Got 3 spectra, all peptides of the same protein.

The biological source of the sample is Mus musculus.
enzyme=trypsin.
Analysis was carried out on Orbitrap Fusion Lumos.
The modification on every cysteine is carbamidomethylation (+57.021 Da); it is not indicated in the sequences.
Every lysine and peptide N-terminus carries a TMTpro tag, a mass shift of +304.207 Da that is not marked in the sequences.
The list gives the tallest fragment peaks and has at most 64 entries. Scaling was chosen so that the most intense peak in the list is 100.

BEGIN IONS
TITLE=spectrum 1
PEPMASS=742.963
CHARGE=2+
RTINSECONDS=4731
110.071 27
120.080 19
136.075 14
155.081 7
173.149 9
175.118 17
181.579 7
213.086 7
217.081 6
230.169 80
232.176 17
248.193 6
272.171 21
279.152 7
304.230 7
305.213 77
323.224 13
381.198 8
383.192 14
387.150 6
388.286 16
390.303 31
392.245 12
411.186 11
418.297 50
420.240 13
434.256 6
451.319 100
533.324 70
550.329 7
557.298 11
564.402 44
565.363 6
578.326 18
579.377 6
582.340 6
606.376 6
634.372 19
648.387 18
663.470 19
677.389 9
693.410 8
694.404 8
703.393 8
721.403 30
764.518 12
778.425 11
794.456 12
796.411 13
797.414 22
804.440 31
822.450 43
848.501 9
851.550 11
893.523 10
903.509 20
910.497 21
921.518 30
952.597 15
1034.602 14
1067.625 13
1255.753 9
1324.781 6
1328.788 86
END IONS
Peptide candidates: {"LDTSTVLK": 0.99}
Fragment ions:
451.319 → y1
564.402 → y2
663.470 → y3
764.518 → y4
851.550 → y5
952.597 → y6
1067.625 → y7
418.297 → b1
533.324 → b2
634.372 → b3
721.403 → b4
822.450 → b5
921.518 → b6
1034.602 → b7
703.393 → b4-H2O
804.440 → b5-H2O
903.509 → b6-H2O
390.303 → a1
606.376 → a3
693.410 → a4
794.456 → a5
893.523 → a6
217.081 → DT internal
305.213 → cleaved tag

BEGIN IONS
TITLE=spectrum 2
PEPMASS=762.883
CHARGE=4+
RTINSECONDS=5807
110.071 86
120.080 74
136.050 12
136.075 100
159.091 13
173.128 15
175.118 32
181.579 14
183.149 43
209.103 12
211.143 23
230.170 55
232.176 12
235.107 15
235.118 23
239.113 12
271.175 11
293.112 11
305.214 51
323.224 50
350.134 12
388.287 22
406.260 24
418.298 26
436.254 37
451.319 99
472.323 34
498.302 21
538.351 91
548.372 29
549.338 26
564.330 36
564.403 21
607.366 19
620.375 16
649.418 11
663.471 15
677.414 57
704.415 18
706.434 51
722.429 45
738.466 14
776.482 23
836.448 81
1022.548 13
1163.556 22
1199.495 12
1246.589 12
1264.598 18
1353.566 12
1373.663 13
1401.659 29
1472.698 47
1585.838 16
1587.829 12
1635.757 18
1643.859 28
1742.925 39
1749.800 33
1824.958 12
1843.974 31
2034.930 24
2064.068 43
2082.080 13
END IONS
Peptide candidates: {"MIATDPDDTHAYNVADFESLSK": 0.99}
Fragment ions:
451.319 → y1
538.351 → y2
738.466 → y4
436.254 → b1
549.338 → b2
620.375 → b3
836.448 → b5
1163.556 → b8
1264.598 → b9
1401.659 → b10
1472.698 → b11
1635.757 → b12
1749.800 → b13
2034.930 → b16
1246.589 → b9-H2O
1373.663 → a10
209.103 → HA internal
235.107 → AY internal
239.113 → TH internal
110.071 → imm(H)
120.080 → imm(F)
136.075 → imm(Y)
305.214 → cleaved tag

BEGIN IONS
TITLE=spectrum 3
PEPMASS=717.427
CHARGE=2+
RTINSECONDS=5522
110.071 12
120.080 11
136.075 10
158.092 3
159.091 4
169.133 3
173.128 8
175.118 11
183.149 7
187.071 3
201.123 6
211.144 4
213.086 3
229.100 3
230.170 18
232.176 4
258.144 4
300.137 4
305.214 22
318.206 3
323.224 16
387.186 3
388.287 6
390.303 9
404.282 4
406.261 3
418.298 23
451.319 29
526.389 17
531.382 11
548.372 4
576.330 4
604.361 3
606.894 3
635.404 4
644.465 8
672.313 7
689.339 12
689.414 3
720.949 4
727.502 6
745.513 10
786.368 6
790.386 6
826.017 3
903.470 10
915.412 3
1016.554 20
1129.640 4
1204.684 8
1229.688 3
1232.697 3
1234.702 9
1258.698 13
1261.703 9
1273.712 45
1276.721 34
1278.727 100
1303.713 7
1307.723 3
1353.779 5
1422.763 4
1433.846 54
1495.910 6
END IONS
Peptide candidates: {"ILLTPMAAGSR": 0.99}
Fragment ions:
175.118 → y1
689.339 → y7
790.386 → y8
903.470 → y9
1016.554 → y10
418.298 → b1
531.382 → b2
644.465 → b3
745.513 → b4
158.092 → y1-NH3
672.313 → y7-NH3
387.186 → y8-NH3++
727.502 → b4-H2O
390.303 → a1
1433.846 → precursor
300.137 → PMA internal
305.214 → cleaved tag

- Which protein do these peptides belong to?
  Collagen alpha-1(XII) chain (Col12a1, Q60847).